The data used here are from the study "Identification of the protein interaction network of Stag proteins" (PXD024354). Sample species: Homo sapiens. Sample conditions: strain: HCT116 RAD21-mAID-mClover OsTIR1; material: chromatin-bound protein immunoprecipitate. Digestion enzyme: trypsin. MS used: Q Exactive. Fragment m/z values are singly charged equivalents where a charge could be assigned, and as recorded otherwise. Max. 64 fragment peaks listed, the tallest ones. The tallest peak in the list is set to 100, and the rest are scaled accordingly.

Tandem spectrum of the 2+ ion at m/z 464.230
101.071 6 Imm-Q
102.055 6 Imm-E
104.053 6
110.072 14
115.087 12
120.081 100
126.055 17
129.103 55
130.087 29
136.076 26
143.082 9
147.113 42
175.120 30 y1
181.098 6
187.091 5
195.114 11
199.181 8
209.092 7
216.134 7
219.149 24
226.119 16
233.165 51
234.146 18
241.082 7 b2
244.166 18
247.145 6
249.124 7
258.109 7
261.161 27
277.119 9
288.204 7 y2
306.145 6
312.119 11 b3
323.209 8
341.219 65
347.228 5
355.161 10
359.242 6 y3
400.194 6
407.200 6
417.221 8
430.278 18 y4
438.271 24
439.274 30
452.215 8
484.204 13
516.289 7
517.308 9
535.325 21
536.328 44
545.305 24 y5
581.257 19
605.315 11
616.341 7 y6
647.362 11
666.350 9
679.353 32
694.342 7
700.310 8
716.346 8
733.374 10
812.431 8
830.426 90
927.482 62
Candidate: (pyro)-QEAADAALR
Confidence in the match: good, 90%
Elemental formula: C38H62N12O15
Monoisotopic mass: 926.4458 Da
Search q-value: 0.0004
Protein match: Double-stranded RNA-specific adenosine deaminase (ADAR, P55265)
Residues: 782-790
Residues the ladder does not order: Q1-E2